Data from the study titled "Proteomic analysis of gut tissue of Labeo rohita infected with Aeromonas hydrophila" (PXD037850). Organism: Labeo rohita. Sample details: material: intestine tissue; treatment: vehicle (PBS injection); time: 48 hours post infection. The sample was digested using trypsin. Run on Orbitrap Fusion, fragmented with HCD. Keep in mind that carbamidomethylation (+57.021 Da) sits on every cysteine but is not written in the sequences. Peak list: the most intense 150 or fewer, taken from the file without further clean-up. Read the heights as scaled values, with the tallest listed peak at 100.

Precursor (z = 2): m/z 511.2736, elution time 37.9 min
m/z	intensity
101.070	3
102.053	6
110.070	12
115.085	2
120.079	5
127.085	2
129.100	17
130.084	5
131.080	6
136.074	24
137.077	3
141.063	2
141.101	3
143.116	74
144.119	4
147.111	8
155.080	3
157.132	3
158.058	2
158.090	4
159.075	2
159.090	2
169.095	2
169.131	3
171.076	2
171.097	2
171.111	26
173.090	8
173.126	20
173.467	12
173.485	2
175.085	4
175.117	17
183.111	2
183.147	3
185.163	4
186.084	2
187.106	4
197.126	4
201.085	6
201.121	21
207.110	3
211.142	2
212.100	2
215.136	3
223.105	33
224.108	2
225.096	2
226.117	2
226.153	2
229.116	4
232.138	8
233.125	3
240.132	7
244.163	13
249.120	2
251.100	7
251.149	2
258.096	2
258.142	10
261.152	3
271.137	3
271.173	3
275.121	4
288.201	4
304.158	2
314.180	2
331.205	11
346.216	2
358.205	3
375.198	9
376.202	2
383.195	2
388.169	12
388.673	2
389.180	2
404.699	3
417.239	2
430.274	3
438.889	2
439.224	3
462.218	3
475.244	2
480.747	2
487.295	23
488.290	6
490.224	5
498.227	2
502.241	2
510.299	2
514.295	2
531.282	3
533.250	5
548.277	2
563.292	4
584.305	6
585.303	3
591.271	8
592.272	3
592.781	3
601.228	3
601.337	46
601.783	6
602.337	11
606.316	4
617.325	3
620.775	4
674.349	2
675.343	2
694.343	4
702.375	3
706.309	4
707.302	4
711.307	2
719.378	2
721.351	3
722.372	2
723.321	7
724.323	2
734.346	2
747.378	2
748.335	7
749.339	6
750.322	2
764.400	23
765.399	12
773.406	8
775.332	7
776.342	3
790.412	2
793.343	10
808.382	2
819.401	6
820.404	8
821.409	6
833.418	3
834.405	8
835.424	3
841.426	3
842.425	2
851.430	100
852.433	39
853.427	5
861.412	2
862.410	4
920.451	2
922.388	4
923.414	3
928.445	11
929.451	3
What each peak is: y1 +R = 175.12; y2 +G = 232.14; y3 +V = 331.21; y4 +V = 430.27; y5 +G = 487.30; y6 +N = 601.34; y7 +Y = 764.40; y8 +S = 851.43; b2 +AV = 171.11; b3 +S = 258.14; b8 = 790.41; y1-NH3 = 158.09; y3-NH3 = 314.18; y6-NH3 = 584.31; y7-NH3 = 747.38; y8-H2O = 833.42; y8-NH3 = 834.41; b3-H2O = 240.13; a2 = 143.12; VS-H2O internal = 169.10; VS internal = 187.11; SY-CO internal = 223.11; SY internal = 251.10; NGV internal = 271.14; immonium Y = 136.07; immonium Y M+1 = 137.08; a2 M+1 = 144.12; SY-CO internal M+1 = 224.11; y6-NH3 M+1 = 585.30; y6 M+1 = 602.34; y7 M+1 = 765.40; y8 M+1 = 852.43
Best hit: AVSYNGVVGR - 0.99
Mods: none
Elemental formula: C44H72N14O14
Monoisotopic mass: 1020.5352 Da
Precursor error: -2.5 ppm
Intensity explained: 51%
Bonds covered: 8 of 9
Measured neutral mass: 1020.533 Da
Order not shown by the fragments: A1-V2